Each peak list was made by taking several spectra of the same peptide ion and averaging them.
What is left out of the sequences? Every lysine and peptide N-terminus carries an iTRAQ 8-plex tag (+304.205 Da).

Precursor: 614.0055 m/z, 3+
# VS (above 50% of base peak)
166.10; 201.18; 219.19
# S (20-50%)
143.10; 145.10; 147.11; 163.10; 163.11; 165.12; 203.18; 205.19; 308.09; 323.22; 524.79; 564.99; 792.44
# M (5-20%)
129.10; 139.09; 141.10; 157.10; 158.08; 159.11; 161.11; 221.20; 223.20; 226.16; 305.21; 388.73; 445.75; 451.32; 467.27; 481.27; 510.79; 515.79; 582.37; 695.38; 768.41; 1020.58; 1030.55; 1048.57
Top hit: SRVENASPKDE - 0.99
Monoisotopic mass: 1838.9948 Da
Intensity explained: 18%
Cleavages seen: 4 of 10
Organism: Escherichia coli
Identified fragments: 305.21 (whole tag), 388.73 (b4 2+), 445.75 (b5 2+), 481.27 (b6 2+), 515.79 (b7-H2O 2+), 524.79 (b7 2+), 792.44 (y4), 1020.58 (a7), 1030.55 (b7-H2O), 1048.57 (b7)

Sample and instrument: Sample origin: Escherichia coli. Precursor fragmentation: HCD.